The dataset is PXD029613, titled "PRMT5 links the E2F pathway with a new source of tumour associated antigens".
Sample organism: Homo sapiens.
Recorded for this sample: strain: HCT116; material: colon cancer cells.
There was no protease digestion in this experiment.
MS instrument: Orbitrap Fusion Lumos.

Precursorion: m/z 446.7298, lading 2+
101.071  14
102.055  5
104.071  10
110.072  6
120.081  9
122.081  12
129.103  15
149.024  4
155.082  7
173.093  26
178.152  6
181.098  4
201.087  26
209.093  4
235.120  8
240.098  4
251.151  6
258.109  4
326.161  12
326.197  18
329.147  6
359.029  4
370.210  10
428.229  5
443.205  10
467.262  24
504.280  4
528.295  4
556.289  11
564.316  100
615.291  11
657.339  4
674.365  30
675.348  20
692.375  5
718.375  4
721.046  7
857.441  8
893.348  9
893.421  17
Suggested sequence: AEQPPHLT [99%]
Mods: none | Chemical formula: C39H61N11O13 | Calculated mass: 891.4450 Da | Precursor mass error: +0.0 ppm | Bond coverage: 4 of 7 | Taxon: Homo sapiens
What each peak is:
101.071  14 (imm(Q))
102.055  5 (y1-H2O)
104.071  10 (none)
110.072  6 (imm(H))
120.081  9 (none)
122.081  12 (none)
129.103  15 (none)
149.024  4 (none)
155.082  7 (none)
173.093  26 (a2)
178.152  6 (none)
181.098  4 (none)
201.087  26 (b2)
209.093  4 (none)
235.120  8 (internal PH)
240.098  4 (internal EQ-H2O)
251.151  6 (internal HL)
258.109  4 (internal EQ)
326.161  12 (none)
326.197  18 (none)
329.147  6 (b3)
359.029  4 (none)
370.210  10 (y3)
428.229  5 (none)
443.205  10 (none)
467.262  24 (y4)
504.280  4 (none)
528.295  4 (none)
556.289  11 (none)
564.316  100 (y5)
615.291  11 (none)
657.339  4 (none)
674.365  30 (y6-H2O)
675.348  20 (y6-NH3)
692.375  5 (y6)
718.375  4 (none)
721.046  7 (none)
857.441  8 (none)
893.348  9 (none)
893.421  17 (none)